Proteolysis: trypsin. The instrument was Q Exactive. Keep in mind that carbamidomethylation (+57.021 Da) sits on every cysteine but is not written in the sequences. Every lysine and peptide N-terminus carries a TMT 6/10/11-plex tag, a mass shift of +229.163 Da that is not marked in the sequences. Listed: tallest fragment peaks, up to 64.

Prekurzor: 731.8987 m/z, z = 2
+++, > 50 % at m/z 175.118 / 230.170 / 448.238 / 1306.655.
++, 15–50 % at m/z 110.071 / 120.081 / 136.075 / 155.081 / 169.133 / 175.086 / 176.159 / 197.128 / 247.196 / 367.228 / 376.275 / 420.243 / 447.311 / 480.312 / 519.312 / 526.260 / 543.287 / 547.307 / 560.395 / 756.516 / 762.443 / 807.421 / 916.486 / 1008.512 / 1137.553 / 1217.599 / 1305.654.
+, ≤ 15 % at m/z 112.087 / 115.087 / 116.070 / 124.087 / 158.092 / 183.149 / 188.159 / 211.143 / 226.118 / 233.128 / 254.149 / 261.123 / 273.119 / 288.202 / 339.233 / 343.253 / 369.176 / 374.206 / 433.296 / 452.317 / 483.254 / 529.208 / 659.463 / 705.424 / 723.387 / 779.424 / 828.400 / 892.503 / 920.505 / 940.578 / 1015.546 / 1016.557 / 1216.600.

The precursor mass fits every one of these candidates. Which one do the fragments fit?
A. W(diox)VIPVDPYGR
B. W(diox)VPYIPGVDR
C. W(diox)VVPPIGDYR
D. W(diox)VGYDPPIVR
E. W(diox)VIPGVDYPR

It is B, W(diox)VPYIPGVDR. Matches (b and y ions) = 5 for A, 8 for B, 5 for C, 5 for D and 5 for E.

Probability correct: 0.90
Ions assigned: y1 (175.12) | tag ion (230.17) | b1 (448.24) | b2 (547.31) | a2 (519.31) | y8 (916.49) | imm Y (136.08) | y5 (543.29) | b4 (807.42) | a1 (420.24) | y5-NH3 (526.26) | int PGVD (369.18) | b5 (920.51) | imm R-NH3 (112.09) | a4 (779.42) | int PGV (254.15) | y1-NH3 (158.09) | y2-NH3 (273.12) | y9 (1015.55) | p-NH3++ (723.39) | int PYI (374.21)